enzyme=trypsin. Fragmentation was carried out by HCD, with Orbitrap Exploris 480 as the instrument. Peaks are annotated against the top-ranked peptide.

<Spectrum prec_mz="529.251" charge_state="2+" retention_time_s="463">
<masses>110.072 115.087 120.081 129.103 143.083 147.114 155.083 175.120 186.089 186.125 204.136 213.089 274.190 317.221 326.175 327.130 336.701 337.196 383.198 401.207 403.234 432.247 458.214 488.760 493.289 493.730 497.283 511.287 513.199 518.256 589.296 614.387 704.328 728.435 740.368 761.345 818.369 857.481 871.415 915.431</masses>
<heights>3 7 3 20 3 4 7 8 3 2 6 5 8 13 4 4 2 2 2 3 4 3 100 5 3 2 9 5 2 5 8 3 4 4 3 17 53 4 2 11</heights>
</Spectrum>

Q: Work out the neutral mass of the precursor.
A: Neutral mass = 2 × (m/z − 1.00728) = 1056.487 Da.

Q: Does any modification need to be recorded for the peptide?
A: Negative.

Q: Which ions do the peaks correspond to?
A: 175.12 (y1 +R); 274.19 (y2 +V); 403.23 (y3 +E); 518.26 (y4 +D); 589.30 (y5 +A); 704.33 (y6 +D); 761.35 (y7 +G); 818.37 (y8 +G); 915.43 (y9 +P); 458.21 (y9++); 493.73 (y10++ +A); 143.08 (b2 +AA); 115.09 (a2); 155.08 (internal PG); 327.13 (internal PGGD); 513.20 (internal PGGDAD)

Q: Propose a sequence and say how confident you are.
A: AAPGGDADEVR (near certain)

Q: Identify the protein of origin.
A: Phage-shock protein (C3Y92_03510, A0A4P6HMM7, Solidesulfovibrio carbinolicus), residues 38 to 48.

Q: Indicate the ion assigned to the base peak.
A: m/z 458.214 is labelled y9++, which refers to the last 9 residues (PGGDADEVR), charge 2+.

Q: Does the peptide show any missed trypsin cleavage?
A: Zero missed sites.